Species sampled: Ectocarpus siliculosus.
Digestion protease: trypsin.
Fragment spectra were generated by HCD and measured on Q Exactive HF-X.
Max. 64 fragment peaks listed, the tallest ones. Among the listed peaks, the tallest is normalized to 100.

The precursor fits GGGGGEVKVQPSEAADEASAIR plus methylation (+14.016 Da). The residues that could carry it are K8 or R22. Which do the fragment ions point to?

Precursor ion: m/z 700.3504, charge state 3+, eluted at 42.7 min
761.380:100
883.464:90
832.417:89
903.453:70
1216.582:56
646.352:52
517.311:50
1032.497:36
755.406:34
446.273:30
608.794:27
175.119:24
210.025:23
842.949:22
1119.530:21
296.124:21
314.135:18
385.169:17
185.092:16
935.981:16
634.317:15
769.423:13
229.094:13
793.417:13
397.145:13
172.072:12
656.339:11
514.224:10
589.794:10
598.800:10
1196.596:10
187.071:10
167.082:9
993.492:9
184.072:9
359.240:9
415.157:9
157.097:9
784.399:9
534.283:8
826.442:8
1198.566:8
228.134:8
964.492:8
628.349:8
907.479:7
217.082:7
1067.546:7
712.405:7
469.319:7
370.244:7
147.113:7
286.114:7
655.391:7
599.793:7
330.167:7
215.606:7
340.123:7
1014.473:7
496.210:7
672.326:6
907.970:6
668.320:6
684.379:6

There is a fit between y7 at 761.380, y8 at 832.417 and b10 at 883.464 and K8, and none between y7 at 761.380, y8 at 832.417 and b10 at 883.464 and R22. Assigned site K8: GGGGGEVK[+14.0157]VQPSEAADEASAIR.

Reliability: 0.90
Peak annotations:
int(PS-CO): 157.10
int(PS-H2O): 167.08
b3: 172.07
y1: 175.12
int(PS): 185.09
int(GE): 187.07
int(SE): 217.08
int(VQ): 228.13
b4: 229.09
b5: 286.11
int(PSE-H2O): 296.12
int(PSE): 314.14
y3: 359.24
int(K[+14.0157]VQ): 370.24
int(PSEA): 385.17
b6-H2O: 397.15
b6: 415.16
y4: 446.27
b7: 514.22
y5: 517.31
b12^2: 534.28
b13-H2O^2: 589.79
b13^2: 598.80
y12-H2O^2: 599.79
y12^2: 608.79
y6-H2O: 628.35
b14^2: 634.32
y6: 646.35
b8: 656.34
b9: 755.41
y7: 761.38
y15^2: 793.42
y8: 832.42
y16^2: 842.95
b10: 883.46
y9: 903.45
y18^2: 935.98
y19^2: 964.49
y10: 1032.50
b12: 1067.55
y11: 1119.53
b13: 1196.60
y12-H2O: 1198.57
y12: 1216.58